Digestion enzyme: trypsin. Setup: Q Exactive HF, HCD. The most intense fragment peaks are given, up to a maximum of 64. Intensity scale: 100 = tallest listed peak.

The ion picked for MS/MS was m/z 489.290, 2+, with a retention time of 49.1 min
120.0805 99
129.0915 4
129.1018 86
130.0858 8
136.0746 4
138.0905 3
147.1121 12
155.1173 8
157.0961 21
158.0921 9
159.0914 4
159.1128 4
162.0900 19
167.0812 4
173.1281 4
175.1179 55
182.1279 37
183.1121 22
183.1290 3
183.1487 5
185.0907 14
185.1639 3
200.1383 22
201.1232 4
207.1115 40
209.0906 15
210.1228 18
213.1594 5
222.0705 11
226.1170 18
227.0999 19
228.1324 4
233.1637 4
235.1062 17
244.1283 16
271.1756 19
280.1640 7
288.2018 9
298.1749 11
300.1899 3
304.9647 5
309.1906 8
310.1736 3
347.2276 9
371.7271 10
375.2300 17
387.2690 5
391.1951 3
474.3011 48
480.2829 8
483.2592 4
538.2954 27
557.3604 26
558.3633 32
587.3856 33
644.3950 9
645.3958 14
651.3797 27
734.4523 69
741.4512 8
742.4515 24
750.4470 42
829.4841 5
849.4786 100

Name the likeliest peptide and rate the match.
{"KDFISVLR": 0.99}

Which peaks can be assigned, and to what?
[(120.0805, "imm(F)"), (158.0921, "y1-NH3"), (173.1281, "int IS-CO"), (175.1179, "y1"), (183.1121, "int IS-H2O"), (185.1639, "int VL-CO"), (201.1232, "int IS"), (213.1594, "int VL"), (226.1170, "b2-H2O"), (227.0999, "b2-NH3"), (244.1283, "b2"), (271.1756, "y2-NH3"), (288.2018, "y2"), (300.1899, "int ISV"), (387.2690, "y3"), (391.1951, "b3"), (474.3011, "y4"), (480.2829, "precursor-H2O++"), (587.3856, "y5"), (734.4523, "y6"), (849.4786, "y7")]

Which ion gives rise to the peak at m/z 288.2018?
The annotation at m/z 288.2018 is y2, which stands for the last 2 residues (LR), charge 1+.

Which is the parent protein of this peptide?
RRP15-like protein (Rrp15, Q9CYX7), residues 208 to 215.

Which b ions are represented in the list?
b2 and b3.

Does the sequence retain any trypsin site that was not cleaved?
1 altogether: after K1.